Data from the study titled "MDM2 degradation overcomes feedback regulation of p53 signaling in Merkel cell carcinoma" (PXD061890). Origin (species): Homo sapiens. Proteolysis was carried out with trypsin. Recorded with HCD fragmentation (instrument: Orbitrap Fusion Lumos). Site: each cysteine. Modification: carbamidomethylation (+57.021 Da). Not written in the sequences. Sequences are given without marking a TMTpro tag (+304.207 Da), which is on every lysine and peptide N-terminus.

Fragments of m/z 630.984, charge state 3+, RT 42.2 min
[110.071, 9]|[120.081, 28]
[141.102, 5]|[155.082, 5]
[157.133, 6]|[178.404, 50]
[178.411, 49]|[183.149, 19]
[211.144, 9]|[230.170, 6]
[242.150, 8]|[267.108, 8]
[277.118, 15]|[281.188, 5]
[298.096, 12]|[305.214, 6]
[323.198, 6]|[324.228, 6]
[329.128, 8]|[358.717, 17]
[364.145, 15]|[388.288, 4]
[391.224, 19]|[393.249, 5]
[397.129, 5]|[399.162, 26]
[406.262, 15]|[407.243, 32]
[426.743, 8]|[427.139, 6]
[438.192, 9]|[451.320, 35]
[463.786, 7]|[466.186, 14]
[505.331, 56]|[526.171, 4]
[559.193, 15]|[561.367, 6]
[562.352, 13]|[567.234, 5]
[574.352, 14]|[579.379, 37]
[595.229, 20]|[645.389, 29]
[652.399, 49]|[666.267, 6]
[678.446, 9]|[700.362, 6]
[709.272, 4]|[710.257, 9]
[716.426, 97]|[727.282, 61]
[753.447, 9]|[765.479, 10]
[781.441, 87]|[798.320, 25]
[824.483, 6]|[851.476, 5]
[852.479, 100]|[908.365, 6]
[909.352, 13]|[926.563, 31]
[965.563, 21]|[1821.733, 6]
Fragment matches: 399.16 is y(3) +HEN, 559.19 is y(4) +C, 727.28 is y(6) +PA, 364.15 is y(6)^2, 798.32 is y(7) +A, 406.26 is b(1) +T, 505.33 is b(2) +V, 652.40 is b(3) +F, 781.44 is b(4) +E, 852.48 is b(5) +A, 965.56 is b(6) +L, 709.27 is y(6)-18, 710.26 is y(6)-17, 908.37 is y(8)-18, 909.35 is y(8)-17, 753.45 is a(4), 824.48 is a(5), 242.15 is LQ internal, 267.11 is HE internal, 277.12 is FE internal, 298.10 is CH internal, 329.13 is PAC internal, 427.14 is CHE internal, 466.19 is PACH internal, 595.23 is PACHE internal, 110.07 is immonium H, 120.08 is immonium F, 305.21 is tag ion
Putative peptide: TVFEALQAPACHEN (secure)
Calculated mass: 1889.9266 Da | Bonds covered: 10 of 13 | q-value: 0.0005 | Specificity: one end was not made by the enzyme | Residues the ladder does not order: P9-A10, H12-N14